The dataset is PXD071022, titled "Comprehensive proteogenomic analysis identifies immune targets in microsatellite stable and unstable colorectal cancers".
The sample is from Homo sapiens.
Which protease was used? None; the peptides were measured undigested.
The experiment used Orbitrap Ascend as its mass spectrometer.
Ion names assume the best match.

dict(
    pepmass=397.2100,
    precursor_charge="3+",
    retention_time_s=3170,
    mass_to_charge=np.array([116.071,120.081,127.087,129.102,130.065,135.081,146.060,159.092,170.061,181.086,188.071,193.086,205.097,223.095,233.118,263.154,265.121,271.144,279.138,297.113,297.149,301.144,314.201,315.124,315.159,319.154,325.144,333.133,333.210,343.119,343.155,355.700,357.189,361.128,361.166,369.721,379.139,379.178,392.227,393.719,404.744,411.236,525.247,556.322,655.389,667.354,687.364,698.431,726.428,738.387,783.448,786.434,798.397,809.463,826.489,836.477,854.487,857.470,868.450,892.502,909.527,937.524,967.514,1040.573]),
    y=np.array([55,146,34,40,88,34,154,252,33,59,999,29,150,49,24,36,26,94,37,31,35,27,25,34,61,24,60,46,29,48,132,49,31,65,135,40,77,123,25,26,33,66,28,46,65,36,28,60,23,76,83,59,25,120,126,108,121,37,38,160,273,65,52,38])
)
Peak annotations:
y1	205.097
b3	357.189
b5	556.322
b6	655.389
b7	783.448
b7 2+	392.227
b8	854.487
b8-H2O	836.477
b9-H2O	967.514
a8	826.489
Imm-W	159.092
Match: AERKAVQAMW (confidence 99%)
Mods: none
Chemical formula: C52H84N16O14S
Monoisotopic mass: 1188.6074 Da
Precursor error: +0.7 ppm
Cleavages seen: 6 of 9
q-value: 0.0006
Source protein: Cytoglobin (CYGB, Q8WWM9)
Residues the ladder does not order: A1-R3, K4-A5